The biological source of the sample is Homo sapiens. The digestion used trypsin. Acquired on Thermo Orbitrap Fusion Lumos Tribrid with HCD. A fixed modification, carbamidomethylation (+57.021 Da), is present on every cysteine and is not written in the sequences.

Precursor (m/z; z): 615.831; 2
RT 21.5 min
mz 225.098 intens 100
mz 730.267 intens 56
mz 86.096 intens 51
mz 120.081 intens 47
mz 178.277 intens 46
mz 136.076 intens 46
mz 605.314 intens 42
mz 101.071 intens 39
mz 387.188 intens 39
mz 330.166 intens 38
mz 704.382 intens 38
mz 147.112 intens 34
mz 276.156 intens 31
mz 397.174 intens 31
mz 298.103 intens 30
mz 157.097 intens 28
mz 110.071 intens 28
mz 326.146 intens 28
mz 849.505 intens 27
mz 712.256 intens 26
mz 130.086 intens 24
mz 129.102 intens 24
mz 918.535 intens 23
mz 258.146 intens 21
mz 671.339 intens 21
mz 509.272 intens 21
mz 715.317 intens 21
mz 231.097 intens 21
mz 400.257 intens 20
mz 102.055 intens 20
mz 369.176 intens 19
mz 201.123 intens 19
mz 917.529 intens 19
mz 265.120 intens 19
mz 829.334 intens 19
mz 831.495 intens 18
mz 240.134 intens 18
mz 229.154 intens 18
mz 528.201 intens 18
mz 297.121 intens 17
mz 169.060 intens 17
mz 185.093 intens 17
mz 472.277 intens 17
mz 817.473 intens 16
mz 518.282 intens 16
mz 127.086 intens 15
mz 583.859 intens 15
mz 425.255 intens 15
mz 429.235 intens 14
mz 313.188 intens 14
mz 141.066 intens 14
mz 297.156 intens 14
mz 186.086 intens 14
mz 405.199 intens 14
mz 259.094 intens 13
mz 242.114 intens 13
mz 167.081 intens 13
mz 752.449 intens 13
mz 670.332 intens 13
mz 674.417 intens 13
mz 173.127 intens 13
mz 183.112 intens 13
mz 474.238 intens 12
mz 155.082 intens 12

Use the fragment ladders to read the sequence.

The precursor appears at m/z 615.831 with charge 2+; its neutral mass is 1229.647 Da.

y ladder from the C-terminus, baseline water + proton = 19.018:
y1 147.112: +128.094 = K
y2 276.156: +129.044 = E
y3 405.199: +129.043 = E
y4 518.282: +113.083 = L/I
y5 605.314: +87.032 = S
y6 704.382: +99.068 = V
y7 817.473: +113.091 = L/I
From the last y ion to the intact peptide (MH+): 413.18 = a gap, left open

That gives (413.18 Da)LVSLEEK; these steps do not settle the rest. Each L may be isoleucine.

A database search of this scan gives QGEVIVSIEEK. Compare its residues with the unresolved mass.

- QGEV: calculated 413.191, observed 413.18
Calculated mass 1229.650 Da; observed 1229.647 Da.

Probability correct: 0.99
Fragment annotation: 86.096 imm(L/I) | 605.314 y5 | 101.071 a1 | 387.188 y3-H2O | 330.166 int. SIE | 704.382 y6 | 147.112 y1 | 276.156 y2 | 397.174 b4-NH3 | 298.103 b3-NH3 | 130.086 y1-NH3 | 129.102 y1-H2O | 258.146 y2-H2O | 509.272 b5-H2O | 102.055 imm(E) | 297.121 b3-H2O | 169.060 b2-NH3 | 817.473 y7 | 518.282 y4 | 429.235 int. VSIE | 186.086 b2 | 405.199 y3